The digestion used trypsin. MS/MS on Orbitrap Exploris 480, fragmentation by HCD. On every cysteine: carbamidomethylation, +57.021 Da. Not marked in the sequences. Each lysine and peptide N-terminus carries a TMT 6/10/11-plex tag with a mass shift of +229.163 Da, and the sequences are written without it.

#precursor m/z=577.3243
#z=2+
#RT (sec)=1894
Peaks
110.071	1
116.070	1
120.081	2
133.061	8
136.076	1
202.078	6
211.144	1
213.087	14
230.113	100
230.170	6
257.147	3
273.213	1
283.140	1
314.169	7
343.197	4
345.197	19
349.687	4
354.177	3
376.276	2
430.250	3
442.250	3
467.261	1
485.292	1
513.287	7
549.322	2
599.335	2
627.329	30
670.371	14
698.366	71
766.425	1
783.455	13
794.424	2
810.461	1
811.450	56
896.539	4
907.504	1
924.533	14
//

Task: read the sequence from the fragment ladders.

Precursor m/z 577.3243, charge 2+, neutral mass 1152.634 Da.

y series, read from the C-terminus, starting from water plus a proton (19.018):
y1 133.061: +114.043 = N
y2 230.113: +97.052 = P
y3 343.197: +113.084 = L/I
MH+ minus the last y ion: 810.44 = residues left unassigned

b series from the N-terminal end, starting value H+ (1.007):
b1 345.197: +344.190 = D with the terminal +229.16
b2 442.250: +97.053 = P
b3 513.287: +71.037 = A
b4 627.329: +114.042 = N
b5 698.366: +71.037 = A
b6 811.450: +113.084 = L/I
b7 924.533: +113.083 = L/I
Last b ion to whole peptide (MH+, less water): 211.10 = a gap, perhaps N + P

Record: peptide DPANALLPN, matched; mass 1152.634 Da, calculated. Note that the steps do not separate L from I.

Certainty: very strong
Peak identities: y2 230.113; b5 698.366; b6 811.450; b4 627.329; b1 345.197; y2-NH3 213.087; a5 670.371; b7 924.533; a6 783.455; y1 133.061; b3 513.287; intact tag 230.170; a7 896.539; y3 343.197; internal PANA 354.177; b2 442.250; a4 599.335; b6-NH3 794.424; internal PANAL 467.261; a3 485.292; internal LP 211.144; internal PAN 283.140; b7-NH3 907.504